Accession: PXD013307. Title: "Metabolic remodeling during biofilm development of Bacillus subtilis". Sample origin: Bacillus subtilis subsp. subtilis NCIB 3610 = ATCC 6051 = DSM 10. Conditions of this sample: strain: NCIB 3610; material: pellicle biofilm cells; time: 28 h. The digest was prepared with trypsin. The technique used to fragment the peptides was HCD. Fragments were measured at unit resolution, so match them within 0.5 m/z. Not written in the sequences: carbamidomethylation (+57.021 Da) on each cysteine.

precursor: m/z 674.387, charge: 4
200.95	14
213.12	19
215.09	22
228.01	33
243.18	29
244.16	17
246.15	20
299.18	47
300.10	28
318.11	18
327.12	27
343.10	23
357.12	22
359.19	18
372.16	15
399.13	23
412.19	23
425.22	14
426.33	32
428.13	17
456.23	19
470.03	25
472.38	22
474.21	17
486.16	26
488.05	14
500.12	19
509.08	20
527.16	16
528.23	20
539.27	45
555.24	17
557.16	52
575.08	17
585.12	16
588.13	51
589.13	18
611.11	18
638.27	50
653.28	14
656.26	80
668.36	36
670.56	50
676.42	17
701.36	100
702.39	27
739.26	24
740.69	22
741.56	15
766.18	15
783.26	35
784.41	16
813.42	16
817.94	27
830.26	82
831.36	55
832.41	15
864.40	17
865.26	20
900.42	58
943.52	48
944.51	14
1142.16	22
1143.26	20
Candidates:
  ALNIEEIIASVK(+70.04)EATVLELNDLVK (prob. 55%)
  something else (prob. 45%)
Measured neutral mass: 2693.519 Da
Interpreted peaks: y2 +VK 246.15, y3 +L 359.19, y4 +D 474.21, y5 +N 588.13, y6 +L 701.36, y7 +E 830.26, y8 +L 943.52, y8^2+ 472.38, y15^2+ 864.40, y16^2+ +A 900.42, y17^3+ +I 638.27, y20^2+ +EEI 1142.16, b3 +ALN 299.18, b4 +I 412.19, b7 +EEI 783.26, b12^2+ 676.42, y2-18 228.01, y4-18 456.23, y7-17 813.42, b6-17 653.28, b15-18^2+ 817.94, y5 isotope 589.13, y6 isotope 702.39, b7 isotope 784.41, y7 isotope 831.36, y8 isotope 944.51